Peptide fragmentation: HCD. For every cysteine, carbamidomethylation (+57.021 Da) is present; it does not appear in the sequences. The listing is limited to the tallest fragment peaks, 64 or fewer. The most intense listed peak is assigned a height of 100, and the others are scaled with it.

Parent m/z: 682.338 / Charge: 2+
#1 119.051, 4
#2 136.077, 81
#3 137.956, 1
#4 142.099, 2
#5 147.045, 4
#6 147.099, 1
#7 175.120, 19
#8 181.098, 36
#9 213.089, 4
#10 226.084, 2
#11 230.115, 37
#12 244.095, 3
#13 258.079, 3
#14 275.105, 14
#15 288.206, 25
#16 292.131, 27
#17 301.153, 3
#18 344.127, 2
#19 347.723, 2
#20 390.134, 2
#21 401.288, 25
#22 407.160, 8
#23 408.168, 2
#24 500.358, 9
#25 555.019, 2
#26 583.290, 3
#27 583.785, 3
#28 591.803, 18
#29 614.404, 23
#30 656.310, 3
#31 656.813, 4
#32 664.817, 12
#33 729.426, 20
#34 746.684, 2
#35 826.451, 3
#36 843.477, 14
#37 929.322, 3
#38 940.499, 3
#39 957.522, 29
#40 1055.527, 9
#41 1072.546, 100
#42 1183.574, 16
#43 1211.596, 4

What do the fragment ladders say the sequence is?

Precursor: m/z 682.338; charge: 2+; neutral mass: 1362.661 Da.

y series, read from the C-terminus, beginning at water plus a proton (19.018):
y1 175.120: +156.102 = R
y2 288.206: +113.086 = L/I
y3 401.288: +113.082 = L/I
y4 500.358: +99.070 = V
y5 614.404: +114.046 = N
y6 729.426: +115.022 = D
y7 843.477: +114.051 = N
y8 957.522: +114.045 = N
y9 1072.546: +115.024 = D
Taking the last y ion from MH+ leaves 291.12 = a gap that could be Q + Y

b series from the N-terminal end, starting value H+ (1.007):
b2 292.131: +291.124 = a gap that could be Q + Y
b3 407.160: +115.029 = D

That gives {291.124}DNNDNVLLR; these steps do not settle the rest. L is written for L/I.

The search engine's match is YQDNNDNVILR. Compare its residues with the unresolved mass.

Gap 291.124 -> YQ (291.122)
The whole peptide comes to 1362.653 Da, against 1362.661 measured.

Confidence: 0.99
Peak identities: y9 at 1072.546, imm(Y) at 136.077, y8 at 957.522, b2 at 292.131, y2 at 288.206, y3 at 401.288, y5 at 614.404, y6 at 729.426, y1 at 175.120, y10-H2O++ at 591.803, y10-NH3 at 1183.574, b2-NH3 at 275.105, y7 at 843.477, y4 at 500.358, y9-NH3 at 1055.527, b3 at 407.160, y7-NH3 at 826.451, QD internal at 244.095, y8-NH3 at 940.499, b3-NH3 at 390.134